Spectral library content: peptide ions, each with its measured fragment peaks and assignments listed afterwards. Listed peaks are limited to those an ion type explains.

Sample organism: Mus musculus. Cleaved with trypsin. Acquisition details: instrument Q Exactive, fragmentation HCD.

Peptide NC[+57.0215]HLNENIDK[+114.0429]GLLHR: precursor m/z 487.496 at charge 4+
175.119,466 <y1>
200.139,143 <internal-LN-CO>
213.135,46 <y3++>
228.134,37 <internal-LN>
244.093,40 <internal-NE>
251.151,100 <internal-HL>
294.167,36 <y2-H2O>
298.095,99 <internal-C[+57.0215]H>
298.188,127 <y5++>
312.178,562 <y2>
320.137,85 <b5++>
384.660,46 <b6++>
395.112,34 <b3-NH3>
412.138,237 <b3>
419.256,316 <y6++>
425.262,592 <y3>
476.770,533 <y7++>
497.231,32 <a4>
524.301,33 <y8-H2O++>
525.222,152 <b4>
533.313,376 <y8++>
538.346,125 <y4>
558.300,45 <y13+++>
581.822,41 <y9-NH3++>
590.329,103 <y9++>
595.367,999 <y5>
611.638,33 <y14+++>
639.265,159 <b5>
768.307,146 <b6>
837.507,105 <y6>
865.322,71 <b7-NH3>
882.356,148 <b7>
952.533,190 <y7>
Reliability: very high, 99%

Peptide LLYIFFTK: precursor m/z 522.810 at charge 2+
84.081,62 <K-NH3 immonium>
86.097,999 <L/I immonium>
120.081,135 <F immonium>
129.102,98 <y1-H2O>
130.086,21 <y1-NH3>
136.076,132 <Y immonium>
147.113,65 <y1>
199.180,529 <a2>
227.175,155 <b2>
230.151,17 <y2-H2O>
248.161,96 <y2>
249.159,97 <internal-LY-CO>
261.160,19 <internal-IF>
277.153,105 <internal-LY>
395.229,122 <y3>
424.223,72 <internal-YIF>
542.297,151 <y4>
655.377,95 <y5>
818.444,256 <y6>
931.519,59 <y7>
Reliability: very high, 99%

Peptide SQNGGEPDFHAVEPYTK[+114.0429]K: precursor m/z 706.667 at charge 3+
147.113,105 <y1>
198.087,106 <b2-H2O>
199.072,146 <b2-NH3>
213.088,113 <internal-PD>
216.098,999 <b2>
389.251,172 <y2>
593.814,197 <y9++>
750.416,855 <y5>
773.386,943 <y12++>
879.451,190 <y6>
894.928,432 <y15++>
943.435,220 <y16-NH3++>
951.957,735 <y16++>
978.516,145 <y7>
1049.556,481 <y8>
Reliability: very high, 99%

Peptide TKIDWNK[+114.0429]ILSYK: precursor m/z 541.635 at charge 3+
129.102,999 <y1-H2O>
130.086,137 <y1-NH3>
136.075,297 <Y immonium>
147.113,272 <y1>
159.091,340 <W immonium>
201.123,90 <internal-LS>
212.139,35 <b2-H2O>
229.118,62 <internal-ID>
230.150,203 <b2>
310.176,212 <y2>
325.224,31 <b3-H2O>
343.234,77 <b3>
397.206,428 <y3>
433.258,26 <y6++>
458.259,74 <b4>
500.763,37 <b7++>
510.293,500 <y4>
583.319,28 <y8++>
583.818,31 <y8++ isotope>
623.375,327 <y5>
644.336,28 <b5>
758.377,32 <b6>
865.505,72 <y6>
979.550,59 <y7>
983.503,27 <b7-NH3>
1000.521,33 <b7>
Reliability: very high, 99%

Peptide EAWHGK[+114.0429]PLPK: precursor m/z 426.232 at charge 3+
102.055,129 <a1>
110.072,189 <H immonium>
129.102,340 <y1-H2O>
130.086,86 <y1-NH3>
147.113,235 <y1>
159.091,198 <W immonium>
173.092,78 <a2>
183.076,51 <b2-H2O>
226.155,195 <y2-H2O>
227.654,127 <y4++>
244.166,999 <y2>
357.246,56 <y3>
403.188,87 <b6-H2O++>
437.224,102 <internal-HGK[+114.0429]>
445.764,138 <y7++>
454.303,330 <y4>
506.214,89 <b4-H2O>
538.801,70 <y8++>
753.461,71 <y6>
Reliability: very high, 99%